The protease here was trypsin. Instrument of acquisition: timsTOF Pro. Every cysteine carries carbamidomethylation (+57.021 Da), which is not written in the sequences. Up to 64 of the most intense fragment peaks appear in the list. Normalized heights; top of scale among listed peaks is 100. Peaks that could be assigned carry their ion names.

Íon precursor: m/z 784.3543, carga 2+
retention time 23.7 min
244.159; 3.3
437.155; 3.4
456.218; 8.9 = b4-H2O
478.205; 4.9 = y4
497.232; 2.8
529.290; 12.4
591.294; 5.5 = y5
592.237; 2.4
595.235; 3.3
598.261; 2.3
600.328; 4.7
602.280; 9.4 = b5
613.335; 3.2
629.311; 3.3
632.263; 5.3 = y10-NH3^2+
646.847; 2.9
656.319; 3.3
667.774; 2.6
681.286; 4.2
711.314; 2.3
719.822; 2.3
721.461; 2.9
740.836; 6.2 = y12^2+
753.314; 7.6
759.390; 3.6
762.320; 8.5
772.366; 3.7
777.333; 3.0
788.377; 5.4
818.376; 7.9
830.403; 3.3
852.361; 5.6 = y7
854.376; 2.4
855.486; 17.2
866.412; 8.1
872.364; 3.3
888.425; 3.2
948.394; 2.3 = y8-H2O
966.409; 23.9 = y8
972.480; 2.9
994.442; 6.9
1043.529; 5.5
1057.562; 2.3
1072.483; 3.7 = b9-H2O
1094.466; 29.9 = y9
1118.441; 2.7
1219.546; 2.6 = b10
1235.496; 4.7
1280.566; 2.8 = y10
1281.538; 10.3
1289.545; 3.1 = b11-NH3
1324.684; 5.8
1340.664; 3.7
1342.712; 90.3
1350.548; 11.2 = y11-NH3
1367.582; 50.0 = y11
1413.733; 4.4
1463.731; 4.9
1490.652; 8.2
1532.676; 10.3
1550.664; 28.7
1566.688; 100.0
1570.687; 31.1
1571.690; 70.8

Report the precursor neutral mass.
The expression (m/z − 1.00728) × 2 evaluates to 1566.694 Da.

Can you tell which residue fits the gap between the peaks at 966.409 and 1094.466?
Gap of 128.057 observed, consistent with residue mass 128.059 for glutamine (Q).

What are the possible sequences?
SISWQNCTLESDK (0.99)

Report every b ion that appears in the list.
b5 and b10.

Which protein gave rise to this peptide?
Clathrin heavy chain (PDIGIT_LOCUS14676, A0A9W4XRF2), residues 25 to 37.

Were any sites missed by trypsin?
No site was missed.